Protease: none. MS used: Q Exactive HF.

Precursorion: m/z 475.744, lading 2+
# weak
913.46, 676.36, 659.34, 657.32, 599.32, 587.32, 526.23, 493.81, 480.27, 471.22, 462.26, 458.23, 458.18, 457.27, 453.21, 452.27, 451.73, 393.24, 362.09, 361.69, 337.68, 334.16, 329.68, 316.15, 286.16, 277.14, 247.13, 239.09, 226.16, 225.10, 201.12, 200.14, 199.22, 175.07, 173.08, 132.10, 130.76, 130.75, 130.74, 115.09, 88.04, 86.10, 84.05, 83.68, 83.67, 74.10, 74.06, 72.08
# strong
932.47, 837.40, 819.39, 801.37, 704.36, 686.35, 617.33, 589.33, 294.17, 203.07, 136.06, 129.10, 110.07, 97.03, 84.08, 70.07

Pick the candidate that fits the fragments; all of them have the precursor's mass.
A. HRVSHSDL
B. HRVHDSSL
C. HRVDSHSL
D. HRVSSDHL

Result: A, HRVSHSDL.

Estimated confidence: confident
Peak assignments: 72.08 imm. V, 86.10 imm. L/I, 88.04 imm. D, 110.07 imm. H, 132.10 y1, 175.07 internal SD-CO, 203.07 internal SD, 225.10 internal SH, 247.13 y2, 277.14 b2-NH3, 294.17 b2, 316.15 y3-H2O, 334.16 y3, 393.24 b3, 452.27 a4, 453.21 y4-H2O, 462.26 b4-H2O, 471.22 y4, 480.27 b4, 589.33 a5, 599.32 b5-H2O, 617.33 b5, 657.32 y6, 676.36 a6, 686.35 b6-H2O, 704.36 b6, 801.37 b7-H2O, 819.39 b7